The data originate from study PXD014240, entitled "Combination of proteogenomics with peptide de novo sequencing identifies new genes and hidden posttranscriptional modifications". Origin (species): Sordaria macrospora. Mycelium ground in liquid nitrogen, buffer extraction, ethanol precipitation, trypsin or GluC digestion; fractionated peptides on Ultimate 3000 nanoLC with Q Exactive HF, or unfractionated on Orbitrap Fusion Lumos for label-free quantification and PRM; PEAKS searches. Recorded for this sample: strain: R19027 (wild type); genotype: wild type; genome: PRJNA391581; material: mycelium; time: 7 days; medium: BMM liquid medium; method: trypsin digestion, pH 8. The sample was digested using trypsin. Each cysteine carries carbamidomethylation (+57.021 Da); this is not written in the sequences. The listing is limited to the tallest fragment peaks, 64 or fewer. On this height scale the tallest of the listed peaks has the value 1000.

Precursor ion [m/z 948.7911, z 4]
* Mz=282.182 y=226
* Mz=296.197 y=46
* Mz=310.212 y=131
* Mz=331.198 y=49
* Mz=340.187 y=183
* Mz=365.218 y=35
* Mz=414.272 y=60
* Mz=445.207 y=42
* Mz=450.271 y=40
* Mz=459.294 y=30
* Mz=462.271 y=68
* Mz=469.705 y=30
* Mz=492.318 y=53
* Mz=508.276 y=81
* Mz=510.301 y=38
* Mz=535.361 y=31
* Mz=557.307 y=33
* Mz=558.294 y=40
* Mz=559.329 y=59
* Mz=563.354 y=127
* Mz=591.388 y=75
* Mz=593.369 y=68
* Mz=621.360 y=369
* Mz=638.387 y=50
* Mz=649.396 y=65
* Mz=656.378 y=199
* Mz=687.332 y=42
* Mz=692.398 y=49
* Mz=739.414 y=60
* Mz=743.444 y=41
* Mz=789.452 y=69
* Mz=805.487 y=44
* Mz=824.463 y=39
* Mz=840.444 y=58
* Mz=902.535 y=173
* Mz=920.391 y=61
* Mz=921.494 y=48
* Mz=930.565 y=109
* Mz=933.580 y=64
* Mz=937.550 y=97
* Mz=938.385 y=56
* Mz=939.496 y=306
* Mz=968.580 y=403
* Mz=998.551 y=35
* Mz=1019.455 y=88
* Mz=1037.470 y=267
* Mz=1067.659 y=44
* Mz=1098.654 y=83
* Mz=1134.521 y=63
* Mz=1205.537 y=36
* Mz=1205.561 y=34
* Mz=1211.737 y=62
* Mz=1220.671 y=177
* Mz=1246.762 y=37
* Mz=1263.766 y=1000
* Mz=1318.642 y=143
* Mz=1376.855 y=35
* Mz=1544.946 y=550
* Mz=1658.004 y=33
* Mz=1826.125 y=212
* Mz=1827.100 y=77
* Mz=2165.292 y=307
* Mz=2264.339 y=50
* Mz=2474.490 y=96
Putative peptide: EAT(ph)PPPPPAVPALPIVPIEPALPAIPVVPEVALKPSK
P(correct): 75%
Neutral mass: 3791.135 Da
Peak labels: int. PAL 282.182; int. PVV 296.197; int. PIV 310.212; y3 331.198; int. PIE 340.187; int. PPAV 365.218; int. PALPA 450.271; y4 459.294; int. PPPAV 462.271; int. PALPI 492.318; int. PIEPA 508.276; int. PPPPPA 557.307; int. PALPAI 563.354; int. PALPIV 591.388; int. PIEPAL 621.360; int. PEVALK 638.387; int. PIVPIE 649.396; b9-H2O 920.391; b9 938.385; b10-H3PO4 939.496; y9 968.580; b10-H2O 1019.455; b10 1037.470; y10 1067.659; b11 1134.521; b12 1205.561; b13-H3PO4 1220.671; y12-NH3 1246.762; y12 1263.766; b13 1318.642; y13 1376.855; y15 1544.946; y16 1658.004; y18 1826.125; y21 2165.292; y22 2264.339; y24 2474.490